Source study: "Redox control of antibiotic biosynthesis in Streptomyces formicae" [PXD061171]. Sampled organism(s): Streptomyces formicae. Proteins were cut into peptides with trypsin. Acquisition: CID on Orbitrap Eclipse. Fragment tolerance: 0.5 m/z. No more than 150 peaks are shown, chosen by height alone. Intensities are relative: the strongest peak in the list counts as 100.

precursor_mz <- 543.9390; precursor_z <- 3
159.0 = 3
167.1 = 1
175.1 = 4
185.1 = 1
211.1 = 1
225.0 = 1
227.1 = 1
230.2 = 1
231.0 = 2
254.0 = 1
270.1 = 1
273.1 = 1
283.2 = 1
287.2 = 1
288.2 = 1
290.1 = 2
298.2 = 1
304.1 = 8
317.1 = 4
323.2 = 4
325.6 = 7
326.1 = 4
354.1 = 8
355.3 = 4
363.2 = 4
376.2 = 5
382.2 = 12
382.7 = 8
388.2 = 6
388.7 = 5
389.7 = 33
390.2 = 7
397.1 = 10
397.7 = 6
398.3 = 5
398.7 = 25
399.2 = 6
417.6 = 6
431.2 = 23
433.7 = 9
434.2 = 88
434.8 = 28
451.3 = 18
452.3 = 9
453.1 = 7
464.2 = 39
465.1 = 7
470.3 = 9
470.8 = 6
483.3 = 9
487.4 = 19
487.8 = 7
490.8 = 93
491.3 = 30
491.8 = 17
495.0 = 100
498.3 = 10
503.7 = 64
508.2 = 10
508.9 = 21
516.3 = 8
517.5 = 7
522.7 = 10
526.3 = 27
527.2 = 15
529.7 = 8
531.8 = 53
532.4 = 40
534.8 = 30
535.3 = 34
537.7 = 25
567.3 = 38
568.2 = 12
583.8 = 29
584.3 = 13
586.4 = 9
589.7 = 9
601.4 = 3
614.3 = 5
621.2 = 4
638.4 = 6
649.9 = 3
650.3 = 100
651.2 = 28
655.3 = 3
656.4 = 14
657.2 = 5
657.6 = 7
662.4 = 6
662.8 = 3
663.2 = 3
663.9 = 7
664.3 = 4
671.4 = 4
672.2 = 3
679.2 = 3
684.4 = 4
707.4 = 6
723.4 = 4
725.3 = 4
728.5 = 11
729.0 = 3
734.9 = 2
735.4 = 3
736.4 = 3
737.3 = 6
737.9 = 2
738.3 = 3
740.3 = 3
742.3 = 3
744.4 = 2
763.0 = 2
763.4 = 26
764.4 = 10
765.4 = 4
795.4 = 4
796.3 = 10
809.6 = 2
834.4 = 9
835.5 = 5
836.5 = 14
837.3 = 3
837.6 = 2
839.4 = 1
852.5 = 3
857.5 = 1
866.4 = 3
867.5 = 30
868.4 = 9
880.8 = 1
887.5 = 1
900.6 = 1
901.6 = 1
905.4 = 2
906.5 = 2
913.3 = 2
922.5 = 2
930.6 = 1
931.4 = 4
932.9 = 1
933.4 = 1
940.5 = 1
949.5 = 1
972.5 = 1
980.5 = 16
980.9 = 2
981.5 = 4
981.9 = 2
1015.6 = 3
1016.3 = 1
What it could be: {"[+304.2071]-GEFSAALWC[+57.0215]ER": "99%"}
Modified residues: a TMTpro tag on the N-terminus and carbamidomethylation on C9
Protein: Putative secreted oxidoreductase (KY5_3001c, A0A291Q8J0)
Measured neutral mass: 1628.795 Da
Ion assignments:
- 159.0: Imm-W
- 175.1: y1
- 304.1: y2
- 382.2: y5^2
- 389.7: b5-18^2
- 398.7: b5^2
- 434.2: b6^2
- 464.2: y3
- 465.1: y3+i
- 490.8: b7^2
- 491.3: b2
- 583.8: b8^2
- 638.4: b3
- 650.3: y4
- 651.2: y4+i
- 707.4: b4-18
- 725.3: b4
- 728.5: b10^2
- 763.4: y5
- 764.4: y5+i
- 796.3: b5
- 834.4: y6
- 835.5: y6+i
- 867.5: b6
- 868.4: b6+i
- 980.5: b7